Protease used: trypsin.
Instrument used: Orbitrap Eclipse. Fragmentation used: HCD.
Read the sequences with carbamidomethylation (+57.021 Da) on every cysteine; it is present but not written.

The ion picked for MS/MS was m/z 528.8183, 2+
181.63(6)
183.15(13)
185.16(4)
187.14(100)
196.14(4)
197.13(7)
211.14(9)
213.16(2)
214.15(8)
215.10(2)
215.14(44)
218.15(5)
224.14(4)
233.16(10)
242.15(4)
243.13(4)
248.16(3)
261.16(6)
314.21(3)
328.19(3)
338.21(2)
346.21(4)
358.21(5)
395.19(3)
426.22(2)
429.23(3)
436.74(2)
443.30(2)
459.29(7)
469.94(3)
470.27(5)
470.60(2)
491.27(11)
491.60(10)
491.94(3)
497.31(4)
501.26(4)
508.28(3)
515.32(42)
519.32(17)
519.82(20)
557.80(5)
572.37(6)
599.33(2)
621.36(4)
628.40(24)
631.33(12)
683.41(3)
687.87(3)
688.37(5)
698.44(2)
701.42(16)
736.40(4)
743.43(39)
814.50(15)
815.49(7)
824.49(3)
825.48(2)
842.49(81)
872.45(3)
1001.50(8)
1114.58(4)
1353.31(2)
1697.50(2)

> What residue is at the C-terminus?
Lysine [K].

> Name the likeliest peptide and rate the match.
TLVDLPGLTK
Confidence: 90%
Alternative assignments: TLVDLPGITK - 5%
The I/L forms fit the peaks equally well.

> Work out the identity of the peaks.
a2 at 187.14; y8 at 842.49; b2 at 215.14; y5 at 515.32; y7 at 743.43; y6 at 628.40; internal-LP-CO at 183.15; internal-LP at 211.14; b2-H2O at 197.13; b6-H2O at 621.36; internal-LV-CO at 185.16; y2 at 248.16; y8-H2O at 824.49; b4 at 429.23; b3 at 314.21; internal-VD at 215.10; internal-LV at 213.16

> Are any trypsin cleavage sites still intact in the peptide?
There are none.

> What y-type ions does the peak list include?
y2, y5, y6, y7 and y8.

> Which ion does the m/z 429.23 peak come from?
Peak at m/z 429.23, assigned b4: the first 4 residues (TLVD), charge 1+.